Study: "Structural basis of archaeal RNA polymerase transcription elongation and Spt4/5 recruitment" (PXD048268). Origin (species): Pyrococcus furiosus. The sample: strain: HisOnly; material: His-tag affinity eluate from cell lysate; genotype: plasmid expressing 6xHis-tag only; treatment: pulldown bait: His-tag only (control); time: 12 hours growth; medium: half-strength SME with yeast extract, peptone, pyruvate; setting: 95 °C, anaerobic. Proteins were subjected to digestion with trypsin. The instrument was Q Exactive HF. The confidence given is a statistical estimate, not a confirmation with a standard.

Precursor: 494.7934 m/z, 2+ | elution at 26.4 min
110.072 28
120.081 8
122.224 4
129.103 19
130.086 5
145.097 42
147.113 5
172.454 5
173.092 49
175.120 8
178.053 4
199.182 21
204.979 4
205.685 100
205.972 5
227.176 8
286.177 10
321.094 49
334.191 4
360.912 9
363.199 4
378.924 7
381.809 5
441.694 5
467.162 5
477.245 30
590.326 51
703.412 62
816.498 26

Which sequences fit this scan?
  TAILINTSR - high, 99%

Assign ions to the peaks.
145.097 a2, 173.092 b2, 175.120 y1, 199.182 int IL-CO, 227.176 int IL, 286.177 b3, 363.199 y3, 477.245 y4, 590.326 y5, 703.412 y6, 816.498 y7

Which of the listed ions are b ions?
b2 and b3.

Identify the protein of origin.
Phosphoglycerate dehydrogenase (PF1394, Q8U135), residues 222 to 230.